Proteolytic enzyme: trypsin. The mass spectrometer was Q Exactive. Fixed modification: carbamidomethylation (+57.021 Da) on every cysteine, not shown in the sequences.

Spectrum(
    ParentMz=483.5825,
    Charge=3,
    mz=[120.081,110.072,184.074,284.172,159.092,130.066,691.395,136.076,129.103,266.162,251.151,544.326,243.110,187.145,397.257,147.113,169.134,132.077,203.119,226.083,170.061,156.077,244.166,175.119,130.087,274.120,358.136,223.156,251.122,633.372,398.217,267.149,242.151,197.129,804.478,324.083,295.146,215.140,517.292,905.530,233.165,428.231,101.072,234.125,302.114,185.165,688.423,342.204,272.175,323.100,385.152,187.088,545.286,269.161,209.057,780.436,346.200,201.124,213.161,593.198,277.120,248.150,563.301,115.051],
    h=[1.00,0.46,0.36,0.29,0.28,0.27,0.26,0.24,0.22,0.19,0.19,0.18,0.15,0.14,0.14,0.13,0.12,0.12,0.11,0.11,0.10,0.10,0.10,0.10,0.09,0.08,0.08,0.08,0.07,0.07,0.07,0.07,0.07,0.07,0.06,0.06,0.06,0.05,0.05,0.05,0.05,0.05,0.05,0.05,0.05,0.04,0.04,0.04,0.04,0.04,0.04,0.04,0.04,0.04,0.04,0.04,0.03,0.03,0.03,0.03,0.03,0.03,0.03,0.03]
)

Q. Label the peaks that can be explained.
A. 147.113 [y1 +K], 284.172 [y2 +H], 397.257 [y3 +L], 544.326 [y4 +F], 691.395 [y5 +F], 346.200 [y5²⁺], 804.478 [y6 +I], 905.530 [y7 +T], 243.110 [b2 +NQ], 358.136 [b3 +D], 129.103 [y1-H2O], 130.087 [y1-NH3], 266.162 [y2-H2O], 267.149 [y2-NH3], 226.083 [b2-NH3], 187.145 [int TI-CO], 197.129 [int TI-H2O], 215.140 [int TI], 223.156 [int LH-CO], 251.151 [int LH], 274.120 [int DW-CO], 295.146 [int FF], 302.114 [int DW], 398.217 [int FLH], 545.286 [int FFLH], 101.072 [immonium Q], 110.072 [immonium H], 120.081 [immonium F], 159.092 [immonium W]

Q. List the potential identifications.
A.
1. NQDWTIFFLHK (99%)